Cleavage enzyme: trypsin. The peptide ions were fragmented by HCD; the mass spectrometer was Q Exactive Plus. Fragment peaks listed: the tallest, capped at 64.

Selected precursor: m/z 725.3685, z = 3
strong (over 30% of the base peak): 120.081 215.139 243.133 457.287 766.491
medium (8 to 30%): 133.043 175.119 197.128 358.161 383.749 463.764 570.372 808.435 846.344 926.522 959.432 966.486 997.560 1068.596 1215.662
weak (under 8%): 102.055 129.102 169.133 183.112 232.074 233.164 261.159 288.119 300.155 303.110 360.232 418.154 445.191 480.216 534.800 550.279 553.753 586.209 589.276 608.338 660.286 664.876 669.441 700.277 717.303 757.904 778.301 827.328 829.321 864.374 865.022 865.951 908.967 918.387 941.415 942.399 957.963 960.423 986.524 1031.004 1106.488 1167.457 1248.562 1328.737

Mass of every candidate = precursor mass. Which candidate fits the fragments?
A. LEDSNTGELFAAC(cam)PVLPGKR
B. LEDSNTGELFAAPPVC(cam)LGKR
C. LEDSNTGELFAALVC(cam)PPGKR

(A)

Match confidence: almost certain, 99%
Identified fragments: y7 766.49; a2 215.14; y4 457.29; b2 243.13; F immonium 120.08; y8 926.52; C(cam) immonium 133.04; y9 997.56; y10 1068.60; y7²⁺ 383.75; y18²⁺ 966.49; y5 570.37; y11 1215.66; y1 175.12; y8²⁺ 463.76; b3 358.16; y15²⁺ 808.44; b9 959.43; int PV 197.13; b8 846.34; y19²⁺ 1031.00; y14²⁺ 757.90; E immonium 102.06; y6 669.44; int PV-CO 169.13; y11²⁺ 608.34; b8-NH3 829.32; y17²⁺ 908.97; y10²⁺ 534.80; b9-H2O 941.42; b9-NH3 942.40; int LF 261.16; b7 717.30; b7-NH3 700.28; y18-NH3²⁺ 957.96; int AC(cam) 232.07; y12 1328.74; b10 1106.49; int GEL 300.16; b4 445.19; y12²⁺ 664.88; b6 660.29; int LF-CO 233.16; b12 1248.56; y3 360.23; int DSNT 418.15; int TGE 288.12; int AAC(cam) 303.11